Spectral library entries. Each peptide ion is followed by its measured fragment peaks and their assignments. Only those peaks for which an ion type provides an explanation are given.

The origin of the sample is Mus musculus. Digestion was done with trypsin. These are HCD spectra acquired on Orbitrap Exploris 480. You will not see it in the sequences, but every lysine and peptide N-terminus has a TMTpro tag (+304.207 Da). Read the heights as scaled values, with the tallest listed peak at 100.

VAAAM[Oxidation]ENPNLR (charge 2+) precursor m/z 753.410
175.120 27 y1+
305.216 15 cleaved tag
376.289 21 a1+
404.284 28 b1+
475.322 9 b2+
499.301 13 y4+
596.318 11 y5-NH3+
613.344 18 y5+
617.397 12 b4+
721.411 100 parent-CH4SO++
742.387 7 y6+
825.426 8 y7-CH4SO+
896.462 8 y8-CH4SO+
943.520 7 b7-CH4SO+
967.502 9 y9-CH4SO+
1038.538 18 y10-CH4SO+
Probability: 99%

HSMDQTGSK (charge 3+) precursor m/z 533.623
159.077 6 TG internal
191.086 11 SM-CO internal
219.081 7 SM internal
221.641 53 b1++
244.094 10 DQ internal
247.076 5 MD internal
256.152 36 b2-H2O++
265.158 65 b2++
269.681 4 y2++
289.187 4 y3-H2O++
305.215 20 cleaved tag
321.673 11 b3-H2O++
330.677 7 b3++
334.108 8 SMD internal
379.187 14 b4-H2O++
388.192 84 b4++
403.740 4 y5-H2O++
414.280 18 a1+
442.275 65 b1+
443.216 4 b5-H2O++
443.709 6 b5-NH3++
451.322 48 y1+
452.222 20 b5++
493.741 5 b6-H2O++
501.312 7 a2+
511.297 20 b2-H2O+
529.308 48 b2+
538.354 41 y2+
577.365 5 y3-H2O+
595.376 100 y3+
632.353 7 a3+
642.339 7 b3-H2O+
660.349 16 b3+
678.414 4 y4-H2O+
696.424 48 y4+
775.377 53 b4+
807.458 14 y5-NH3+
824.484 4 y5+
903.436 6 b5+
939.513 3 y6+
Probability: 99%